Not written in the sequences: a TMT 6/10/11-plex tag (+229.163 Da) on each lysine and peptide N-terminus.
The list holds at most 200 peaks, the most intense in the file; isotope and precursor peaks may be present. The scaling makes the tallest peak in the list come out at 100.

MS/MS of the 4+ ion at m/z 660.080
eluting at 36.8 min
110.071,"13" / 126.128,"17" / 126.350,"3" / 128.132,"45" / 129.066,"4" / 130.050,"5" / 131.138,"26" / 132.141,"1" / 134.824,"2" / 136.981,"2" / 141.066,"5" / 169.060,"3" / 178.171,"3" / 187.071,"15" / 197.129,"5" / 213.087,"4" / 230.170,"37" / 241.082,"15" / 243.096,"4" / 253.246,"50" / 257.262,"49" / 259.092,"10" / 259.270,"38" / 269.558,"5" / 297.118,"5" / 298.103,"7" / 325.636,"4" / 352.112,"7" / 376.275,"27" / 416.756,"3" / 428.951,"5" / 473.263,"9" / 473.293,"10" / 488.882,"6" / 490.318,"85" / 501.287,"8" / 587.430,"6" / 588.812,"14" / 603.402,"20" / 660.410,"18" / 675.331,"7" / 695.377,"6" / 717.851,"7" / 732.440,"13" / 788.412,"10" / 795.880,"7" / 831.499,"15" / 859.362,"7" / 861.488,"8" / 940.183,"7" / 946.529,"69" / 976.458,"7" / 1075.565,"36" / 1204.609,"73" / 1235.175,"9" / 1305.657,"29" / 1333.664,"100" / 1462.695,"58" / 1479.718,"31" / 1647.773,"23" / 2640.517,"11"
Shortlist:
  KEDDEEEEQGEEEINK [very strong]
Modifications: only the fixed ones; Molecular formula: C101[13C]12H180N23[15N]3O45; Theoretical neutral mass: 2636.2910 Da; Explained intensity: 66%; Bond coverage: 14 of 15; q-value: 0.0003; Neutral mass: 2636.291 Da
Annotated peaks: y1 +K (376.275) | y2 +N (490.318) | y3 +I (603.402) | y4 +E (732.440) | y5 +E (861.488) | b1 +K (587.430) | b3 +ED (831.499) | b4 +D (946.529) | b5 +E (1075.565) | b6 +E (1204.609) | b7 +E (1333.664) | b8 +E (1462.695) | b9++ +Q (795.880) | b10 +G (1647.773) | y2-NH3 (473.293) | a7 (1305.657) | int. GE-H2O (169.060) | int. GE (187.071) | int. EE-H2O (241.082) | int. EE (259.092) | tag ion (230.170) | tag reporter (126.128) | tag reporter (128.132) | tag reporter (131.138) | tag reporter isotope (132.141)

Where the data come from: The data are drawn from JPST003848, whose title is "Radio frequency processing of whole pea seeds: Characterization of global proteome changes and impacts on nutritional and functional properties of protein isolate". The analysed material came from Lathyrus oleraceus subsp. oleraceus. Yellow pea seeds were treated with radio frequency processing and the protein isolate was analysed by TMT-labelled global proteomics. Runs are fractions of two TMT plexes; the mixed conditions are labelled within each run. Conditions of this sample: material: seed protein isolate. Proteolysis: trypsin. Acquisition was done on Q Exactive.